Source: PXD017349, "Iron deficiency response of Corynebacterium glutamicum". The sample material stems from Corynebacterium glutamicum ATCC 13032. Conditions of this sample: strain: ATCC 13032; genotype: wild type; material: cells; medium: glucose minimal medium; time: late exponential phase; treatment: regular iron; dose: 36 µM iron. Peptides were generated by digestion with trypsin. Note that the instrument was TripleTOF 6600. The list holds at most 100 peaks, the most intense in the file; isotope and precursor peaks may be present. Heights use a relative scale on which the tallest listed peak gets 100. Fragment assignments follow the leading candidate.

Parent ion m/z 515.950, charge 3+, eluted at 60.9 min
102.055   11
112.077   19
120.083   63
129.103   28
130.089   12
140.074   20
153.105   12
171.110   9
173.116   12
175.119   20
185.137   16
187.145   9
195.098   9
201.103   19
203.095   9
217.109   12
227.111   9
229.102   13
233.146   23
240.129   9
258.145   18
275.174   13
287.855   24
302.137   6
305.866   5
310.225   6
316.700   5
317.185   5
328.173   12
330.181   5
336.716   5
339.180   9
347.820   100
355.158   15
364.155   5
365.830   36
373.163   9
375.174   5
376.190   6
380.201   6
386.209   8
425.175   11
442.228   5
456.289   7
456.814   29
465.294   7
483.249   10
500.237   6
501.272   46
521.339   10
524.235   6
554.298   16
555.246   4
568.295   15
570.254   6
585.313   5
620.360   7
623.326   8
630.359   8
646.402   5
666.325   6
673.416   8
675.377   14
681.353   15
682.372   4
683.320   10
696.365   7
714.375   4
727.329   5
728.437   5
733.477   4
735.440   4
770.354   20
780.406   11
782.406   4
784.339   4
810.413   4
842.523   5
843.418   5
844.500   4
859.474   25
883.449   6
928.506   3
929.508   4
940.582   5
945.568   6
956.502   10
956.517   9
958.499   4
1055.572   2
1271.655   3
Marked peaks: 275.174 is y2 +QK; 501.272 is y4 +PE; 728.437 is y6 +VK; 859.474 is y7 +M; 956.517 is y8 +P; 1271.655 is b11; 129.103 is y1-18; 130.089 is y1-17; 258.145 is y2-17; 386.209 is y3-18; 483.249 is y4-18; 102.055 is a1; 120.083 is imm(F)
Best candidate: ETVLFPMVKPEQK
Confidence: good, 90%
Alternative assignments: -
Monoisotopic mass: 1544.8273 Da
Share of listed intensity explained: 23%
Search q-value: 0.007
Protein: Lysine--tRNA ligase (lysS, Q8NM92)
Position in protein: 514-526
Protein's organism: Corynebacterium glutamicum
Neutral mass: 1544.828 Da